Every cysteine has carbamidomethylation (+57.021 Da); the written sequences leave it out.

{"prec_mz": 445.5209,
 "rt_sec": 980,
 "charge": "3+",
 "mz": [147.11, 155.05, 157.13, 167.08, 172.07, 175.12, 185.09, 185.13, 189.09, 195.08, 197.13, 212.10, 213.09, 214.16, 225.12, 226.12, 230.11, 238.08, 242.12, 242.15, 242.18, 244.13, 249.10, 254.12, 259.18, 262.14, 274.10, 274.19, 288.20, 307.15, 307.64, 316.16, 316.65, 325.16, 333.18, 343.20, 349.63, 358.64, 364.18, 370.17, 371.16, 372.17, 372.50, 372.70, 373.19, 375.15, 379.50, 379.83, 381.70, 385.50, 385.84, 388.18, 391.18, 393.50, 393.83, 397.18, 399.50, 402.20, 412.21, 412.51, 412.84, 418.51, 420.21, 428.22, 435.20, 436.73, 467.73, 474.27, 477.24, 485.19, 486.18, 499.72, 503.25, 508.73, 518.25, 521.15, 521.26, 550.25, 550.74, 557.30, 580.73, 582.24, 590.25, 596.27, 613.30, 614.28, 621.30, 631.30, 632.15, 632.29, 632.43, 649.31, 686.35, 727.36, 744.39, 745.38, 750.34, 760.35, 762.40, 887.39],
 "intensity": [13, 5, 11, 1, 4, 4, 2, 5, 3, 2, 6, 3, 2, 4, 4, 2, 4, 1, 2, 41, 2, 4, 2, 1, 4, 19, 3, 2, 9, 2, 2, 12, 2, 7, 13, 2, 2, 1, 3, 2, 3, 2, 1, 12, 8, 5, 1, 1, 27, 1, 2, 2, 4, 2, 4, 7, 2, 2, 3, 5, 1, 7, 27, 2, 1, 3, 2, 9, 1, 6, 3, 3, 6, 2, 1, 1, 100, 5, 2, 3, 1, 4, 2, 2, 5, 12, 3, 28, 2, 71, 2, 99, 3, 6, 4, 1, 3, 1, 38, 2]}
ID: GNM[Oxidation]EHEM[Oxidation]GELR
Probability correct: 90%
Chemical formula: C51H83N17O21S2
Calculated monoisotopic mass: 1333.5391 Da
Mass error: +1.3 ppm
Explained intensity: 8%
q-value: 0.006
From protein: Uncharacterized protein (RvY_04649, A0A1D1UZ04)
Location: 416-426
Protein's organism: Ramazzottius varieornatus
Neutral mass: 1333.541 Da
Matched peaks: y1 175.12, y2 288.20, y4 474.27, y5 621.30, y6 750.34, y7 887.39, y8 2+ 508.73, y9 2+ 582.24, b2 172.07, b10 2+ 580.73, y5-CH4SO 557.30, y6-CH4SO 686.35, y7-H2O 2+ 435.20, y8-H2O 2+ 499.72, y9-CH4SO 2+ 550.25, b2-NH3 155.05

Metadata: The study's record names Ramazzottius varieornatus and Hypsibius exemplaris. Sample conditions: material: storage cells; treatment: starved 48 h. Proteolysis was carried out with trypsin. Instrument used: Orbitrap Exploris 480. Fragmentation used: HCD.